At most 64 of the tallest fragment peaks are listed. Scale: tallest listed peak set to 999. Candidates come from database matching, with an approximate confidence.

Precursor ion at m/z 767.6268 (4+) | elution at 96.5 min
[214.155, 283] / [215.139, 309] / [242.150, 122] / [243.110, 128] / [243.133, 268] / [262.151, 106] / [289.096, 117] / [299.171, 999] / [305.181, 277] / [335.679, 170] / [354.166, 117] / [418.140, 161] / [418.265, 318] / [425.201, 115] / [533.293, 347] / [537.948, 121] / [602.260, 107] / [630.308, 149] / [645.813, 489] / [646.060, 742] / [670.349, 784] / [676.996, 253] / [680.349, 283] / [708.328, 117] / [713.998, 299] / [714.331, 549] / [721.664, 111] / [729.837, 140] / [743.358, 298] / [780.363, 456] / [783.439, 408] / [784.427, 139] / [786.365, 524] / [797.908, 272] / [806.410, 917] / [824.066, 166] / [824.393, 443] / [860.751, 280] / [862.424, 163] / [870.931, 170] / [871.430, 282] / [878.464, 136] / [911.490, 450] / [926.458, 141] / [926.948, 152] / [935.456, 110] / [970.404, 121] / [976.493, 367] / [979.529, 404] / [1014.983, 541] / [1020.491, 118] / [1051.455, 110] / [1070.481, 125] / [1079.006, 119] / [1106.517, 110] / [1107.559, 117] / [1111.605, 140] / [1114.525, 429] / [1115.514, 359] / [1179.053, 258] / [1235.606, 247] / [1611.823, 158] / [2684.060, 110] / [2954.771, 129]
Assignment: (+42.01)-EKVAQLEAQC(+57.02)QEPC(+57.02)KDTVQIHDITGK 0.80; else EK(+42.01)VAQLEAQC(+57.02)QEPC(+57.02)KDTVQIHDITGK 0.15
From protein: Fibrinogen gamma chain (FGG, P02679); Protein positions: 152-177; Organism: Homo sapiens
Identified fragments for the leading candidate:
- 299.171: internal VAQ
- 806.410: y14^2
- 670.349: y6
- 1014.983: y17^2
- 786.365: y20^3
- 911.490: b8
- 824.393: y21^3 13C
- 1114.525: y19^2
- 783.439: y7
- 533.293: y5
- 418.265: y4
- 215.139: internal IT
- 743.358: y19^3
- 214.155: internal QL-28
- 871.430: y15^2 13C
- 305.181: y3
- 797.908: y14-17^2
- 243.133: internal LE
- 1179.053: y20^2
- 676.996: y17^3
- 1235.606: y21^2
- 870.931: y15^2
- 335.679: y6^2
- 824.066: y21^3
- 862.424: y15-17^2
- 418.140: internal C(+57.02)QE
- 1611.823: y14
- 926.458: y16-17^2
- 1111.605: y10
- 1070.481: b18-17^2
- 242.150: internal QL
- 537.948: y14^3
- 1079.006: b18^2
- 289.096: internal QC(+57.02)
- 602.260: internal PC(+57.02)KDT

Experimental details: Sampled organism(s): Homo sapiens. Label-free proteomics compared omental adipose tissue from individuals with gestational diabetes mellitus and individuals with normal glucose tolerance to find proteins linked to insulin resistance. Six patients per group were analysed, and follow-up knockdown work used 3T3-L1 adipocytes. The digesting enzyme was trypsin. Tandem mass spectra were obtained by HCD.